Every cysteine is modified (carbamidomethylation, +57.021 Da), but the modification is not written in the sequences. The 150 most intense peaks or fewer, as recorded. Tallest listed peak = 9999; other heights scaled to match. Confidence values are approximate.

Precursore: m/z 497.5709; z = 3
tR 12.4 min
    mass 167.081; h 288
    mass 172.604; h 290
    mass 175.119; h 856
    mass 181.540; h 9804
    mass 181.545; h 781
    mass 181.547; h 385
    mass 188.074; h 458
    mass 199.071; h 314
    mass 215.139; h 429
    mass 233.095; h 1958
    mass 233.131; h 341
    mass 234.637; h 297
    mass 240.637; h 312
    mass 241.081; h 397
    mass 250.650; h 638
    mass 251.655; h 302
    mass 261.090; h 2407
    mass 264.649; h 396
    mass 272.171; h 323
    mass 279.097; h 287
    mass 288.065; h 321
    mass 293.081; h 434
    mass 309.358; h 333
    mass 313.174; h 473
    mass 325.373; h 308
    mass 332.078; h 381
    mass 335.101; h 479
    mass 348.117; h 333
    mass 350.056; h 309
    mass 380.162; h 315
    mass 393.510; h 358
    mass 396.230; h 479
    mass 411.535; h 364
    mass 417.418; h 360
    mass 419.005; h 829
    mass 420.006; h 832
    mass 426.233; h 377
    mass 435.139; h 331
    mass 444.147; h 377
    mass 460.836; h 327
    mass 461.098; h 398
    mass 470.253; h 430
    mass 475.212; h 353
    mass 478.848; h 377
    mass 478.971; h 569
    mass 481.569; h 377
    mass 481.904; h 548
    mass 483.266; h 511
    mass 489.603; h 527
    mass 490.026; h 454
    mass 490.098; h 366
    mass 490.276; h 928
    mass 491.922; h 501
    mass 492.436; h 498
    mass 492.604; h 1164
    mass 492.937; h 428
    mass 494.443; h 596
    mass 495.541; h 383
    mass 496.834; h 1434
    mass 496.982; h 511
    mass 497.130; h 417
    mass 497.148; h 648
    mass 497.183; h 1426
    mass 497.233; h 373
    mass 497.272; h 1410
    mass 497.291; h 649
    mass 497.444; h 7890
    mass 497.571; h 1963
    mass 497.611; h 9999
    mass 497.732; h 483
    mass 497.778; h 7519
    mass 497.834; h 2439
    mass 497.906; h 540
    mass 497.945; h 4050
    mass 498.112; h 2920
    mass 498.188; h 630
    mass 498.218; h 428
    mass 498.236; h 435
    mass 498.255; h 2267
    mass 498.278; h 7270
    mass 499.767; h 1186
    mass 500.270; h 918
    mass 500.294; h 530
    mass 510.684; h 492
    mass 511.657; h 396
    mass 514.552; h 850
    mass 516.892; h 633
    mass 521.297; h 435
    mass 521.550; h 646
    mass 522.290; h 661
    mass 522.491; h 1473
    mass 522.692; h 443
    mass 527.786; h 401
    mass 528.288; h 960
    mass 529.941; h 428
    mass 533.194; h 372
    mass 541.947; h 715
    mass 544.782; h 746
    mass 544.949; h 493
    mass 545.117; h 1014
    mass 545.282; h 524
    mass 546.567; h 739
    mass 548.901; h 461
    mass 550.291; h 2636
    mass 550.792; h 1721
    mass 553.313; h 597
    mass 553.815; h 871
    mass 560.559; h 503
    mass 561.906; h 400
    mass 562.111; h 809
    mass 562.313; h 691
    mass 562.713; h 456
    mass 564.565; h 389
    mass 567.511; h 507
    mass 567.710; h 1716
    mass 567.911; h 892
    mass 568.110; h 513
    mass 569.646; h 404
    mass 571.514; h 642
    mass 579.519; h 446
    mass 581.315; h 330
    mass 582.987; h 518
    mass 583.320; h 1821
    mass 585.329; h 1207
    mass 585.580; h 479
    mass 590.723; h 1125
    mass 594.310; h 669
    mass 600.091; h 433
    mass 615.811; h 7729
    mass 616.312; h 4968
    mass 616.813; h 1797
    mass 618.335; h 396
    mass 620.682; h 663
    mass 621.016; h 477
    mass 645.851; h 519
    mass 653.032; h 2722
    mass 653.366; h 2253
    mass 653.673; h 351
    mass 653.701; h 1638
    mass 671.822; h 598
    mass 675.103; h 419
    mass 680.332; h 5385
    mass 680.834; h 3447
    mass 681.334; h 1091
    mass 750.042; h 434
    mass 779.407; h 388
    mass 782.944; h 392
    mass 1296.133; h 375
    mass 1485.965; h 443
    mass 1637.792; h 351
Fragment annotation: 175.12 = y1 +R, 594.31 = y5, 426.23 = y7++ +TR, 499.77 = y8++ +F, 550.29 = y9++ +T, 615.81 = y10++ +M, 680.33 = y11++ +E, 261.09 = b2 +ME, 671.82 = y11-NH3++, 233.10 = a2, 497.57 = prec+++, 380.16 = int MTF, 500.27 = y8++ isotope, 550.79 = y9++ isotope, 616.31 = y10++ isotope, 616.81 = y10++ 2nd isotope, 680.83 = y11++ isotope, 681.33 = y11++ 2nd isotope
Likeliest peptide: MEMTFTRPANHR (99%)
PTMs: none
Monoisotopic mass: 1489.6918 Da
Cleavages seen: 7 of 11
Protein's organism: Homo sapiens
Precursor neutral mass: 1489.691 Da
Cleavage: one end was not made by the enzyme
Residues the ladder does not order: T6-R7, P8-H11

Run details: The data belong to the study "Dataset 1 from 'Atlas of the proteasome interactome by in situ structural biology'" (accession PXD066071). The origin of the sample is Homo sapiens. The sample: treatment: in situ SDA crosslinking with UV; fraction: SEC fraction 6. The digesting enzyme was trypsin. Instrument: Orbitrap Eclipse.